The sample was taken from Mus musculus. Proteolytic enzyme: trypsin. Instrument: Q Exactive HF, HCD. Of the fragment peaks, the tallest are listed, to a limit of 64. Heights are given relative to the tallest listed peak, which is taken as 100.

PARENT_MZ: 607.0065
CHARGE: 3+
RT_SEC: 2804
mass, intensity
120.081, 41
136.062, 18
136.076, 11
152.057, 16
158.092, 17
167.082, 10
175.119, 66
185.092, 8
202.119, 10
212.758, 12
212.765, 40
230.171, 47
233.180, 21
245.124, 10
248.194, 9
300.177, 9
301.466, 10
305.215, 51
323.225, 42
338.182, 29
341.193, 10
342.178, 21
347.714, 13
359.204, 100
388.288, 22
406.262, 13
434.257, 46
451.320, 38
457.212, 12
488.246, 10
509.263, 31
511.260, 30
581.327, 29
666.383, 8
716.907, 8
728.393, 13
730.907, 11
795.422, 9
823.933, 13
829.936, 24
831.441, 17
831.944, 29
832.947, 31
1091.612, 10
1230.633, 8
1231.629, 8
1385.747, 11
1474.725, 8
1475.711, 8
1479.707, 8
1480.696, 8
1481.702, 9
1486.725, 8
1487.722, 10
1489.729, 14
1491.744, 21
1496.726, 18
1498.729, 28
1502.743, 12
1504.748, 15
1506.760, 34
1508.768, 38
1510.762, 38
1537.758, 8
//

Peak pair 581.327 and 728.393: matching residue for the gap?
It works out to 147.066, which fits phenylalanine (F) (residue mass 147.068).

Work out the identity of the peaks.
y1 +R (175.12); y3 +PS (359.20); y4 +E (488.25); y7 +NGK(tmtpro) (1091.61); y9 +FF (1385.75); b1 +(tmtpro)-E (434.26); b2 +F (581.33); b3 +F (728.39); b6^2+ +NGK(tmtpro) (666.38); b7^2+ +E (730.91); y1-NH3 (158.09); y2-NH3 (245.12); y3-H2O (341.19); y3-NH3 (342.18); a1 (406.26); imm. F (120.08); intact tag (305.22)

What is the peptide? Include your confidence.
(tmtpro)-EFFNGK(tmtpro)EPSR
Confidence: 99%

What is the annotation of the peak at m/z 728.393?
You are looking at b3 at m/z 728.393, which corresponds to the first 3 residues (EFF), charge 1+.

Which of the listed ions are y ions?
y1, y3, y4, y7 and y9.

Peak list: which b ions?
b1, b2, b3, b6 and b7.